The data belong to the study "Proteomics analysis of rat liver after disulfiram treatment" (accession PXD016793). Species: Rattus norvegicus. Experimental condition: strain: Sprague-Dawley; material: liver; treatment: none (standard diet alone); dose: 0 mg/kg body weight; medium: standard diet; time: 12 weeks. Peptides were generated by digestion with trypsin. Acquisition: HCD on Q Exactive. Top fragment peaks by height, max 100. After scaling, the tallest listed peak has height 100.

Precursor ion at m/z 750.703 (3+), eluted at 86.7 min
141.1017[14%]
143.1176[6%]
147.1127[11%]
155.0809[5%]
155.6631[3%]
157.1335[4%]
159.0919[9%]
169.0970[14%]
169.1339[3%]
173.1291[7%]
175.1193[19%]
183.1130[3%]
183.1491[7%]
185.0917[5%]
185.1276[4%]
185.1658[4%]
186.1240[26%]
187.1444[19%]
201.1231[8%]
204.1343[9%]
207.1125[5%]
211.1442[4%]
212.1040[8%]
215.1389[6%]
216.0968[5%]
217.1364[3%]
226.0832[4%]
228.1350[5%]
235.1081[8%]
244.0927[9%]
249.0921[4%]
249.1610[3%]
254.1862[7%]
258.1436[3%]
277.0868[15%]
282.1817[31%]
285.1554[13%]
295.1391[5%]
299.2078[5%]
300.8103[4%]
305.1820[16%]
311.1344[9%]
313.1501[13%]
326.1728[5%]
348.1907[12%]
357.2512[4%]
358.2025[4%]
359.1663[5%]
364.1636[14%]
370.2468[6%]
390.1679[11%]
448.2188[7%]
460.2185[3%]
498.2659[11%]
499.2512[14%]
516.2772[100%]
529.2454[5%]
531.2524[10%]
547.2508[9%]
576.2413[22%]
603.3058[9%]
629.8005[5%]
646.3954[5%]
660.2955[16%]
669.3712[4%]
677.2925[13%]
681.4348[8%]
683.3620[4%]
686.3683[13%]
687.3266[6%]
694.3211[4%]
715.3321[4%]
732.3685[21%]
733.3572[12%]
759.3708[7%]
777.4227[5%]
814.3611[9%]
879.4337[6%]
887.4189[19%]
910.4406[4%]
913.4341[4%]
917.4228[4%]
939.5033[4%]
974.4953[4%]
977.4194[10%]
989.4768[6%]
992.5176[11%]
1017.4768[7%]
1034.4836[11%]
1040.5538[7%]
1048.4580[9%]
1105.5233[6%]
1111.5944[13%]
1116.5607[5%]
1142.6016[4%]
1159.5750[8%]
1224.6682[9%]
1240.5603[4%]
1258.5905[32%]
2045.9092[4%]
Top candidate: LK(cam)AYLMSQPLAYHTPDC(cam)GK
Assignment confidence: tentative
Also possible: (cam)-LKAYLMSQPLAYHTPDC(cam)GK, speculative
Observed mass: 2249.087 Da
Ions assigned for the first candidate: y1 147.1127, y2 204.1343, y3 364.1636, y5 576.2413, y6 677.2925, y7 814.3611, y8 977.4194, y9 1048.4580, y11 1258.5905, y11^2+ 629.8005, b2 299.2078, b3 370.2468, b5 646.3954, b6 777.4227, b8 992.5176, y2-H2O 186.1240, y11-H2O 1240.5603, b2-NH3 282.1817, b2-H2O^2+ 141.1017, b4-NH3 516.2772, b8-H2O 974.4953, int SQP-H2O 295.1391, int SQP 313.1501, int AYL 348.1907